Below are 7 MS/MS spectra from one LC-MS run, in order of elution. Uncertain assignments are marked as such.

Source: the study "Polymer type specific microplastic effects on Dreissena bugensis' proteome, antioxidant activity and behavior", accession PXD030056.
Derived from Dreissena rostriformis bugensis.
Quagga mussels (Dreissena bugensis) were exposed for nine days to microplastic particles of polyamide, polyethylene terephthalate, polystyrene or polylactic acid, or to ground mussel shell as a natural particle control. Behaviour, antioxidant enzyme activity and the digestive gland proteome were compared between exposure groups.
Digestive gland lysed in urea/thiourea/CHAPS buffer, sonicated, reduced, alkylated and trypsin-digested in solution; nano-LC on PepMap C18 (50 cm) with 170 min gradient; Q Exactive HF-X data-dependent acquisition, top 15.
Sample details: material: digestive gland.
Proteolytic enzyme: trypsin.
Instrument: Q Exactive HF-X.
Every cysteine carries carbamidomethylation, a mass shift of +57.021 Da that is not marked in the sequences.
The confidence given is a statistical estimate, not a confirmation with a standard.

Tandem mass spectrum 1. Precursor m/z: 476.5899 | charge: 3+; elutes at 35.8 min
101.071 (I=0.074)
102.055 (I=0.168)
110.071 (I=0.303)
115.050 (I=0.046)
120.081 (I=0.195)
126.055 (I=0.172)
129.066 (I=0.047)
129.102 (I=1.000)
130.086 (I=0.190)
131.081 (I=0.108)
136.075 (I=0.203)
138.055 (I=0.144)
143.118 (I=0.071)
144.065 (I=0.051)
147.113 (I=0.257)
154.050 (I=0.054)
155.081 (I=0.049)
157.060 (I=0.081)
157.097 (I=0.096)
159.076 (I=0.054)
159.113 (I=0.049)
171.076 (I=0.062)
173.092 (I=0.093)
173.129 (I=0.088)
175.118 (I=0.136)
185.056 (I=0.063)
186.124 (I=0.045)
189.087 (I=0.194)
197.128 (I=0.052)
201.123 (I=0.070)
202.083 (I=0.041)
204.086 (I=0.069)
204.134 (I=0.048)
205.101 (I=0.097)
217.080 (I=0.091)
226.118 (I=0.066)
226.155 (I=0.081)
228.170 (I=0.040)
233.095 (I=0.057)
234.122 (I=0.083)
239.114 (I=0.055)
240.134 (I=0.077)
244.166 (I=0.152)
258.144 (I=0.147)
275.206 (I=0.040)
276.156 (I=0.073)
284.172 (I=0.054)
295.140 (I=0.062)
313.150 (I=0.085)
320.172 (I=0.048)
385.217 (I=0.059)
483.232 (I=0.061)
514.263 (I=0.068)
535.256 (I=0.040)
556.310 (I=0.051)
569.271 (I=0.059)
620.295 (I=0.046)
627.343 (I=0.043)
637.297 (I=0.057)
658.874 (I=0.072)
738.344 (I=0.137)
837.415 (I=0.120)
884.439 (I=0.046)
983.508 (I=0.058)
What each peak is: 147.113 -> y1 +K | 284.172 -> y2 +H | 385.217 -> y3 +T | 627.343 -> y5 +EI | 884.439 -> y7 +EQ | 983.508 -> y8 +V | 556.310 -> y9^2 +K | 217.080 -> b2 +SE | 129.102 -> y1-H2O | 130.086 -> y1-NH3 | 189.087 -> a2 | 101.071 -> immonium Q | 102.055 -> immonium E | 110.071 -> immonium H
Call: SEVKVEQEITHK via the M+1 peak, confident
Modifications: none | Bond coverage: 8 of 11 | Protein: Cullin-1 (DPMN_031808, A0A9D4M0M7) | Observed mass: 1426.748 Da (M+1 peak) | Order taken from the database: S1-E2, E6-Q7, E8-I9

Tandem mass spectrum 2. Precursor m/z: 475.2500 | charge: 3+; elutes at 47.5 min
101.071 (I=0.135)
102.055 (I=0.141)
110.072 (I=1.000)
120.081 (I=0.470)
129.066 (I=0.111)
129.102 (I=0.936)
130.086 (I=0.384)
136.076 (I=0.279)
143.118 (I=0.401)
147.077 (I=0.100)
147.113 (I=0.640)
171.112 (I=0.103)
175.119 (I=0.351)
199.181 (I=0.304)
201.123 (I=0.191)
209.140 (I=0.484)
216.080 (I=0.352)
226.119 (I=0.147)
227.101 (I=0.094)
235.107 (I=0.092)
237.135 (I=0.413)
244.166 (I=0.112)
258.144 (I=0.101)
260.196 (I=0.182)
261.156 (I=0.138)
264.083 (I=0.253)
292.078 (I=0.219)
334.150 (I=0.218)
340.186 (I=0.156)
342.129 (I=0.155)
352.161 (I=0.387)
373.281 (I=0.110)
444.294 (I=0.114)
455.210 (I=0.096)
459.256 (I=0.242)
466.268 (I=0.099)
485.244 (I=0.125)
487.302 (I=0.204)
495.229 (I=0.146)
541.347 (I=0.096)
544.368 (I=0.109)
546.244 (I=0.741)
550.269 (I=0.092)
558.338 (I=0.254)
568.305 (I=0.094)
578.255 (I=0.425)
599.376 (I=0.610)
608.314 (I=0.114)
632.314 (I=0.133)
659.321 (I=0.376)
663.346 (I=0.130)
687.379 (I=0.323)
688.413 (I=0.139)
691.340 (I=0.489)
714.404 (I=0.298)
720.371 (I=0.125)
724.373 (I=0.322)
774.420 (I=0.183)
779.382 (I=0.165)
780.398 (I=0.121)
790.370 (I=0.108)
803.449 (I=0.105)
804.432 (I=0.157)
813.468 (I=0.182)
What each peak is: 175.119 -> y1 +R | 487.302 -> y4 +AQL | 558.338 -> y5 +A | 687.379 -> y6 +E | 495.229 -> b5 | 608.314 -> b6 +L | 101.071 -> immonium Q | 102.055 -> immonium E | 110.072 -> immonium H
Call: AAHSQLQEAAQLR via the M+1 peak, possible; else AAHSQLQ[Deamidated]EAAQLR, unlikely
Observed mass: 1422.728 Da (M+1 peak)

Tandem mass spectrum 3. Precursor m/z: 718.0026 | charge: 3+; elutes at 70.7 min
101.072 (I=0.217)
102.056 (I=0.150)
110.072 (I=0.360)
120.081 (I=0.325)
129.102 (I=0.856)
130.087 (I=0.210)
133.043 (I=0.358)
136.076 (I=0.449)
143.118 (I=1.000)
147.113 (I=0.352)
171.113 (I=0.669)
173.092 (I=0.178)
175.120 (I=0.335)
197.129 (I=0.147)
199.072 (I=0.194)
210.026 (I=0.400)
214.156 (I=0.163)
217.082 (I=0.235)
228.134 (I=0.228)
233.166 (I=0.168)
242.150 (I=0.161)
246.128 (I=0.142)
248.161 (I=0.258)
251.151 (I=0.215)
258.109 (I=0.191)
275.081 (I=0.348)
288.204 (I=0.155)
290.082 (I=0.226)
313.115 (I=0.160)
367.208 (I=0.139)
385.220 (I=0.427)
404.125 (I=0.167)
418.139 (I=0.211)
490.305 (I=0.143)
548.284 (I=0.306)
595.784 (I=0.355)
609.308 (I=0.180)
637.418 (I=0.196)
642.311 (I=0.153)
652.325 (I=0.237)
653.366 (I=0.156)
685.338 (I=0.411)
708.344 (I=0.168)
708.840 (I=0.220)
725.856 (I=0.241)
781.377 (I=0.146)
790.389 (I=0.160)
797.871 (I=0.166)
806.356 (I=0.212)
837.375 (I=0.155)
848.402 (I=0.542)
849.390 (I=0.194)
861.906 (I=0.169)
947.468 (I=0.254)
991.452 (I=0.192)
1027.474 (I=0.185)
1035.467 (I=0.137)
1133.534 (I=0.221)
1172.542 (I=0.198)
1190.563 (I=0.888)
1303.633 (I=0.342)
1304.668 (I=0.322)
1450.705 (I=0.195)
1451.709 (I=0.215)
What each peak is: nothing assigned
Call: no reliable match
Observed mass: 2150.986 Da

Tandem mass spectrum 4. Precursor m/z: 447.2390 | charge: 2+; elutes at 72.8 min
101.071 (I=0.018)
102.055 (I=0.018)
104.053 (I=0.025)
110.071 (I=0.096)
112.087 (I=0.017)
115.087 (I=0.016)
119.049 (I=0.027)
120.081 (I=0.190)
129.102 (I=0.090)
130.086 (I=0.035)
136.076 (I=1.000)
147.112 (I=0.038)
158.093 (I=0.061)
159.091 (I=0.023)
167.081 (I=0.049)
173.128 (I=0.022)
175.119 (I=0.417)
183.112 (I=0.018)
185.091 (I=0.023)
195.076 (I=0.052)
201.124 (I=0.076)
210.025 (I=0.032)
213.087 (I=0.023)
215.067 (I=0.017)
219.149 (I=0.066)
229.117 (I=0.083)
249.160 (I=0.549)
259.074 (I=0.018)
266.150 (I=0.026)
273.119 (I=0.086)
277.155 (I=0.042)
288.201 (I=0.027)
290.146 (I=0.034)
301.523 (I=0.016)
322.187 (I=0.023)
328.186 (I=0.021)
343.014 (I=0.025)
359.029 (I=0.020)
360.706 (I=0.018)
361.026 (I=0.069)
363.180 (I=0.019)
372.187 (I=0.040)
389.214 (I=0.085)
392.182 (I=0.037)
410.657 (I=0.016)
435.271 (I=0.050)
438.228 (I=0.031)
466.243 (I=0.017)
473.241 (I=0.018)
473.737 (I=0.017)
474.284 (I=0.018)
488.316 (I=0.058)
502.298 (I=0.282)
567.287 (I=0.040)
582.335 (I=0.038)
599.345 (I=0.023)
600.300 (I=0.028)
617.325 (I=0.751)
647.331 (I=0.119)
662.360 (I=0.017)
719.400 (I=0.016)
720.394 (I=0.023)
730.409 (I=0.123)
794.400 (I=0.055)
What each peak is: 175.119 -> y1 +R | 290.146 -> y2 +D | 389.214 -> y3 +V | 502.298 -> y4 +L | 617.325 -> y5 +D | 730.409 -> y6 +I | 277.155 -> b2 +YI | 392.182 -> b3 +D | 158.093 -> y1-NH3 | 273.119 -> y2-NH3 | 372.187 -> y3-NH3 | 600.300 -> y5-NH3 | 249.160 -> a2 | 201.124 -> ID-CO internal | 229.117 -> ID internal | 328.186 -> DLV internal | 112.087 -> immonium R-NH3 | 136.076 -> immonium Y
Call: YIDLVDR, confident
Modifications: none | Bond coverage: 6 of 6 | Protein: ACB domain-containing protein (DPMN_064346, A0A9D4CDN6) | Observed mass: 892.463 Da | Order taken from the database: none

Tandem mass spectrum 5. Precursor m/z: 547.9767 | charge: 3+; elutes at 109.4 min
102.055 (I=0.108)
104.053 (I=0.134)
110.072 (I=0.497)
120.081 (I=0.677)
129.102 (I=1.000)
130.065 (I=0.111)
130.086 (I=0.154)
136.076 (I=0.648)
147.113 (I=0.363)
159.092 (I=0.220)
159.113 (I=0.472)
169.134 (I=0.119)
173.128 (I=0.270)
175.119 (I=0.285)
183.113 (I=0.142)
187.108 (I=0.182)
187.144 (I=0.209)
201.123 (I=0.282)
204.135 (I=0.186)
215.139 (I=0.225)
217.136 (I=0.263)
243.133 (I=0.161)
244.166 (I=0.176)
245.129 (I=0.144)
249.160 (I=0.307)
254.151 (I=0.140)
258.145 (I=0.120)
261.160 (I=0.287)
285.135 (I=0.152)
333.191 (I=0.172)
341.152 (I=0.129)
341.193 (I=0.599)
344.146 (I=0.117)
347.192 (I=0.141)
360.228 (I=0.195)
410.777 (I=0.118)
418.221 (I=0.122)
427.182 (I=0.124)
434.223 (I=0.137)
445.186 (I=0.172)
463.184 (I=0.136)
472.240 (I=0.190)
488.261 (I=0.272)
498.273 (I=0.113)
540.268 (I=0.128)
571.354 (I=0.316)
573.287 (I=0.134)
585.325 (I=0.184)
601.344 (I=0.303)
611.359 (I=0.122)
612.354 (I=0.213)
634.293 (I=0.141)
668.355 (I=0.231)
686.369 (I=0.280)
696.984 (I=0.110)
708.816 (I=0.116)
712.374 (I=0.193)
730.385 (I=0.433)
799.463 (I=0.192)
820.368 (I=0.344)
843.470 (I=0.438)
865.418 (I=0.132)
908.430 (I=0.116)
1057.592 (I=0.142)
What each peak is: 147.113 -> y1 +K | 204.135 -> y2 +G | 341.193 -> y3 +H | 488.261 -> y4 +F | 601.344 -> y5 +L | 730.385 -> y6 +E | 843.470 -> y7 +L | 1057.592 -> y9 +TI | 585.325 -> b5 | 686.369 -> b6 +T | 799.463 -> b7 +I | 129.102 -> y1-H2O | 130.086 -> y1-NH3 | 187.108 -> y2-NH3 | 712.374 -> y6-H2O | 668.355 -> b6-H2O | 344.146 -> D[Methyl]DV internal | 472.240 -> KD[Methyl]DV internal | 102.055 -> immonium E | 110.072 -> immonium H | 120.081 -> immonium F
Call: LKD[Methyl]DVTILELFHGK, possible; else LKDD[Methyl]VTILELFHGK, possible; else LK[Methyl]DDVTILELFHGK, unlikely
Observed mass: 1640.908 Da

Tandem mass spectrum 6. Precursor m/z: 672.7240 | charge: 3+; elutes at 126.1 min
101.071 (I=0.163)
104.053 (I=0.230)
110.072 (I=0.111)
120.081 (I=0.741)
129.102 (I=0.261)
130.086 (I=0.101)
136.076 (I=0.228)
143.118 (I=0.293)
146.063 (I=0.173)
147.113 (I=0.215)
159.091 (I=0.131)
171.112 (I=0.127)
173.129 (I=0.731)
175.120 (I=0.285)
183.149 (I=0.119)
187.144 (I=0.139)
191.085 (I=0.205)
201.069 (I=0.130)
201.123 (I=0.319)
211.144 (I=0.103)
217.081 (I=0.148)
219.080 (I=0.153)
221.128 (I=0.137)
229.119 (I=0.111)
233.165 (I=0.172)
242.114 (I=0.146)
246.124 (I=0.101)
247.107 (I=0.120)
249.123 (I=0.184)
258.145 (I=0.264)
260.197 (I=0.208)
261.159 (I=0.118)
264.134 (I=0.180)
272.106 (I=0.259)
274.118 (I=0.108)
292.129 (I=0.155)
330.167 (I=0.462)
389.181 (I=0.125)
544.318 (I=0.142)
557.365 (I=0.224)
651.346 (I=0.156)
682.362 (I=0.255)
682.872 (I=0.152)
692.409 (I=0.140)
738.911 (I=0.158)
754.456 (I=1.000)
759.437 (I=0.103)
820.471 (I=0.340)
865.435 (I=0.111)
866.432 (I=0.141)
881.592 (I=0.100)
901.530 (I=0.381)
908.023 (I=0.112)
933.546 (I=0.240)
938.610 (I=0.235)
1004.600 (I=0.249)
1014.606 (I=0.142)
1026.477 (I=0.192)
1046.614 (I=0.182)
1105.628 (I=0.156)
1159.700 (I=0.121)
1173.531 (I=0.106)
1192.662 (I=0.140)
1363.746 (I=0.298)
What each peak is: 147.113 -> y1 +K | 260.197 -> y2 +I | 187.144 -> y3^2 +I | 1159.700 -> y10 | 908.023 -> y17^2 | 201.123 -> b2 +SL | 258.145 -> b3 +G | 129.102 -> y1-H2O | 130.086 -> y1-NH3 | 173.129 -> a2 | 101.071 -> immonium Q | 136.076 -> immonium Y
Call: SLGLQATNALGPLKDYIIK via the M+1 peak, probable
Modifications: none | Bond coverage: 6 of 18 | Protein: Ubiquinone biosynthesis monooxygenase COQ6, mitochondrial (DPMN_095415, A0A9D4L7U5) | Observed mass: 2015.150 Da (M+1 peak) | Order taken from the database: S1-L2, L4-A9, L10-Y16

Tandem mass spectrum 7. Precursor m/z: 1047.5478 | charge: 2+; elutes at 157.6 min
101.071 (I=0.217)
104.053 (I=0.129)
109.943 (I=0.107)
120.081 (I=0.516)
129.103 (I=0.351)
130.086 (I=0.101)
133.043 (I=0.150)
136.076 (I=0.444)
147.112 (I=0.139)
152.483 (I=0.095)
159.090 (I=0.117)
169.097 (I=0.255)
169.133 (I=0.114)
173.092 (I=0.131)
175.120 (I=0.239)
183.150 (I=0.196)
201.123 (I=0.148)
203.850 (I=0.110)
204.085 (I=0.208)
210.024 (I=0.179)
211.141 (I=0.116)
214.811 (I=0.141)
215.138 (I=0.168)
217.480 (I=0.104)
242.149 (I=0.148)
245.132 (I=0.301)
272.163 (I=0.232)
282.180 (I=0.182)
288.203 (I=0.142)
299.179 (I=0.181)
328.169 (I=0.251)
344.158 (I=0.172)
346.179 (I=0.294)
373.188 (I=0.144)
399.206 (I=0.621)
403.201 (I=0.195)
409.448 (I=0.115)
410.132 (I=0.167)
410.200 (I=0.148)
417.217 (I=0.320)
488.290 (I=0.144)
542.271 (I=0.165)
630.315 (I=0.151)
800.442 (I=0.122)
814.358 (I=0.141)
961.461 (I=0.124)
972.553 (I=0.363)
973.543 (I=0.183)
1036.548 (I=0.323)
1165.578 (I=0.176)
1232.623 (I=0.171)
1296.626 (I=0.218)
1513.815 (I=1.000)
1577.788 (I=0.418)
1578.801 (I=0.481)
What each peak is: 175.120 -> y1 +R | 288.203 -> y2 +I | 1036.548 -> y8 | 1296.626 -> y10 +ME | 245.132 -> b2 +ML | 346.179 -> b3 +T | 417.217 -> b4 +A | 1577.788 -> b14 | 972.553 -> y8-CH4SO | 1513.815 -> y13-CH4SO | 328.169 -> b3-H2O | 399.206 -> b4-H2O | 272.163 -> TAV internal | 282.180 -> PAL internal | 104.053 -> immonium M | 136.076 -> immonium Y | 1578.801 -> b14 M+1
Call: MLTAVPALMEPIYM[Oxidation]VEIR via the M+1 peak, probable; else MLTAVPALMEP[Oxidation]IYMVEIR via the M+1 peak, unlikely
Modifications: oxidation on M14 | Bond coverage: 8 of 17 | Protein: Elongation factor EFG domain-containing protein (DPMN_107684, A0A9D4QL98) | Observed mass: 2093.081 Da (M+1 peak) | Order taken from the database: M1-L2, V5-L8, M9-E10, P11-M14, V15-E16